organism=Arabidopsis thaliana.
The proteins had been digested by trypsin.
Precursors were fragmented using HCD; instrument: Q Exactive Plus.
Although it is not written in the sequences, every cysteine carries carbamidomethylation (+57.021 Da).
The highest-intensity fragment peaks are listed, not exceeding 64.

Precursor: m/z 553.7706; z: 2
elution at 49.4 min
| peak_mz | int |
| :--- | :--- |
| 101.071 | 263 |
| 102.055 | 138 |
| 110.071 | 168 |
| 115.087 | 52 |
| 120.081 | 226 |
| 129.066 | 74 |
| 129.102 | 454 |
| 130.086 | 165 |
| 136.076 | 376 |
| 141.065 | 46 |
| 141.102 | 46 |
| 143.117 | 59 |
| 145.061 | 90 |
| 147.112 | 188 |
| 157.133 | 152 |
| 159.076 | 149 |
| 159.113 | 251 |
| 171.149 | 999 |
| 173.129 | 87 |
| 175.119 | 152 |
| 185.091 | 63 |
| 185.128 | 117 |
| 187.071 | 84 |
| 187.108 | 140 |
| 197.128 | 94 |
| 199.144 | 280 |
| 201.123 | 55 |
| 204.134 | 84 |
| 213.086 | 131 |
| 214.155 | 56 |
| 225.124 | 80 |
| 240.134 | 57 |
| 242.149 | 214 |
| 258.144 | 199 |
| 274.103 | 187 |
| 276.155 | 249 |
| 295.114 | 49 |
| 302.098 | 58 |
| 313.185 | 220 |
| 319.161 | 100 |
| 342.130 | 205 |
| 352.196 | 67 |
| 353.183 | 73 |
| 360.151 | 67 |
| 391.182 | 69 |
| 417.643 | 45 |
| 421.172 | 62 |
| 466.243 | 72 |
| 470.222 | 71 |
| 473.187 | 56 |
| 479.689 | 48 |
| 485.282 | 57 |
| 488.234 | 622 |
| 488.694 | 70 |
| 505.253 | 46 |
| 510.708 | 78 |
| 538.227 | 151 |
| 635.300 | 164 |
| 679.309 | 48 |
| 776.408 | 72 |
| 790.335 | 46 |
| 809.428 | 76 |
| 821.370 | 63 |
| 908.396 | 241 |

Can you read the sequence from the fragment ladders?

Precursor m/z = 553.7706, charge = 2+, neutral mass = 1105.527 Da.

In the y series, reading runs from the C-terminus and begins at water plus a proton (19.018):
y1 147.112: +128.094 = K
y2 276.155: +129.043 = E
y3 391.182: +115.027 = D
y4 488.234: +97.052 = P
y5 635.300: +147.066 = F
y? 821.370: +186.070 = perhaps W, or A + D, or E + G (order unknown)
y? 908.396: +87.026 = S
From the last y ion to the intact peptide (MH+): 198.14 = perhaps V + V

Putting the steps together: [198.14]S[186.070]FPDEK. This is not a full sequence.

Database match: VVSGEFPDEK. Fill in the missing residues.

Gap 198.14 -> VV (198.137)
Gap 186.070 -> GE (186.064)
Whole peptide: calculated 1105.529 Da, measured 1105.527.

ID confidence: 99%
Peak identities: 171.15 a2; 488.23 y4; 129.10 y1-H2O; 199.14 b2; 276.16 y2; 908.40 y8; 120.08 F immonium; 342.13 int. PDE; 258.14 y2-H2O; 147.11 y1; 274.10 int. SGE; 130.09 y1-NH3; 635.30 y5; 102.06 E immonium; 470.22 y4-H2O; 391.18 y3; 821.37 y7; 421.17 int. SGEF